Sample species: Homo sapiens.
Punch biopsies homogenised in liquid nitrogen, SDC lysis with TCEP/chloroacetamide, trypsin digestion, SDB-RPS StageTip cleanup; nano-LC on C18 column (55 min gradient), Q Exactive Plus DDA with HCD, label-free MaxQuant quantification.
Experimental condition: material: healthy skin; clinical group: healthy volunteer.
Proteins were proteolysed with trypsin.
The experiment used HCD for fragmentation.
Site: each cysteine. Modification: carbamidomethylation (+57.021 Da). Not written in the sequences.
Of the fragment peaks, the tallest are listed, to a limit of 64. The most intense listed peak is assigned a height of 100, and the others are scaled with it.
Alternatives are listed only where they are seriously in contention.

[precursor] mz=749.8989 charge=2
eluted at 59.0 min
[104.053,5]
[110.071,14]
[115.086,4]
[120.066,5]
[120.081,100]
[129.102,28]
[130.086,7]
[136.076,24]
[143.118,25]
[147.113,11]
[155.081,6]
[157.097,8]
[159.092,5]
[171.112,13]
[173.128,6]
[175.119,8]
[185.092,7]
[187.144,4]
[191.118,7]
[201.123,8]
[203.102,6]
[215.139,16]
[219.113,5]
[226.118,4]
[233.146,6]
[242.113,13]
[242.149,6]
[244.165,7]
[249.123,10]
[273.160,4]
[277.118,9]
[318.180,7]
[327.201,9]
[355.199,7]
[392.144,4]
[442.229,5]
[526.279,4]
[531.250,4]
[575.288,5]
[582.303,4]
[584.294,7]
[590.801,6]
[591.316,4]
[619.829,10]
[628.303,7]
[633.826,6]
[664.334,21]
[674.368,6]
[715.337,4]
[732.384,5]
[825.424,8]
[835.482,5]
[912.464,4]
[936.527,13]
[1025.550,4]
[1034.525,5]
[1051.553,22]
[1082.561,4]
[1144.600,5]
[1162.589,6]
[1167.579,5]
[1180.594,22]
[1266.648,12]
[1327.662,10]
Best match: SPGLFSVHPSTGVIT
Chance of being right: 0.99
PTMs: none
Formula: C68H107N17O21
Precursor error: +0.3 ppm
Bond coverage: 7 of 14
Measured neutral mass: 1497.783 Da
Peptide ends: one end was not made by the enzyme
Residues whose order the peaks leave open: S1-P2, F5-H8, P9-G12
Interpreted peaks: 120.066 [y1], 233.146 [y2], 674.368 [y7], 1144.600 [y11], 185.092 [b2], 242.113 [b3], 355.199 [b4], 825.424 [b8], 1167.579 [b12], 584.294 [b12++], 1266.648 [b13], 633.826 [b13++], 215.139 [y2-H2O], 575.288 [b12-H2O++], 157.097 [a2], 327.201 [a4], 318.180 [int(GLF)], 442.229 [int(PSTGV)], 110.071 [imm H], 120.081 [imm F]